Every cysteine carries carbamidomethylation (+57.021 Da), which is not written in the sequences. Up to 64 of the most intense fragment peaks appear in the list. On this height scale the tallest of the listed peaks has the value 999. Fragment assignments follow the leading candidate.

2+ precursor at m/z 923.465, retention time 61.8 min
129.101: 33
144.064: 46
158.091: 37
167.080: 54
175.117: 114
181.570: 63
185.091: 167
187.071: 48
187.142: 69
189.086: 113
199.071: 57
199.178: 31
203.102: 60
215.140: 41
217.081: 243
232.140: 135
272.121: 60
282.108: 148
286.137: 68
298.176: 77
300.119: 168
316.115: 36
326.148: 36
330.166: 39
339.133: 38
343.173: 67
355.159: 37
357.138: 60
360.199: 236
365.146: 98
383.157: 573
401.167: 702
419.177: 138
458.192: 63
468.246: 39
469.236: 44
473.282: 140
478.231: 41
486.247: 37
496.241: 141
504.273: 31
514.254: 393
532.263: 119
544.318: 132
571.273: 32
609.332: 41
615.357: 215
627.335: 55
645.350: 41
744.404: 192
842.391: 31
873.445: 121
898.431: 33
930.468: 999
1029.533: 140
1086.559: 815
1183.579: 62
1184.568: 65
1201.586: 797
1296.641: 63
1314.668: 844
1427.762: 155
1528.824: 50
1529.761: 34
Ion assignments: y1-NH3 158.09 | y1 175.12 | y4-H2O 514.25 | y4 532.26 | y5 645.35 | b8 930.47 | b10-H2O 1183.58 | b10-NH3 1184.57 | b10 1201.59 | b11-H2O 1296.64 | b11 1314.67
Interpretation: HAFNM[+15.9949]LISDRLGYHR
Estimated confidence: 0.60
Alternative assignments: HAFNM[+15.9949]LISRDLGYHR (0.05); anything else (0.35)
Precursor neutral mass: 1844.915 Da

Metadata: In terms of species, the sample is from Homo sapiens. Enzyme used for proteolysis: trypsin. Fragmentation was carried out by HCD, with Orbitrap Eclipse as the instrument.